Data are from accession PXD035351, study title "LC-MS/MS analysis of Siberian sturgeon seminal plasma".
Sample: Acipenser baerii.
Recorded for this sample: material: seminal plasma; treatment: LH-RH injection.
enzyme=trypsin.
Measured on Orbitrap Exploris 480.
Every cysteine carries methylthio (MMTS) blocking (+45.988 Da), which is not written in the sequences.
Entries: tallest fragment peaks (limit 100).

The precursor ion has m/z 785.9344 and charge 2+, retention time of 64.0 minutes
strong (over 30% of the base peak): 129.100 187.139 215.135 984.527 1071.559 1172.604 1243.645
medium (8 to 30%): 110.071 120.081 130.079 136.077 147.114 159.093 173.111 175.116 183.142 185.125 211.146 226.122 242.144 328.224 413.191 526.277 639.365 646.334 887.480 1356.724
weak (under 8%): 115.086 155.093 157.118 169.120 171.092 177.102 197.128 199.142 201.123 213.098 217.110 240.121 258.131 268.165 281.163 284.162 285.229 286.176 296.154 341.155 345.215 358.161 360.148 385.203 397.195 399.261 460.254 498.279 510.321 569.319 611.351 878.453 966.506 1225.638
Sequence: TIIATSPGALWGLDR (0.99)
Chemical formula: C71H115N19O21
Calculated monoisotopic mass: 1569.8515 Da
Explained intensity: 50%
Cleavages seen: 9 of 14
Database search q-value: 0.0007
Neutral mass: 1569.854 Da
Specificity: one end was not made by the enzyme
Order taken from the database: T1-I2, G8-L10, G12-D14
Peak identities: 984.53 -> y9, 1243.65 -> y12, 215.14 -> b2, 1172.60 -> y11, 1071.56 -> y10, 1356.72 -> y13, 175.12 -> y1, 328.22 -> b3, 646.33 -> y5, 159.09 -> imm W, 887.48 -> y8, 197.13 -> b2-H2O, 1225.64 -> y12-H2O, 268.17 -> int. IAT-H2O, 460.25 -> y4, 399.26 -> b4, 966.51 -> y9-H2O, 569.32 -> b6-H2O, 286.18 -> int. IAT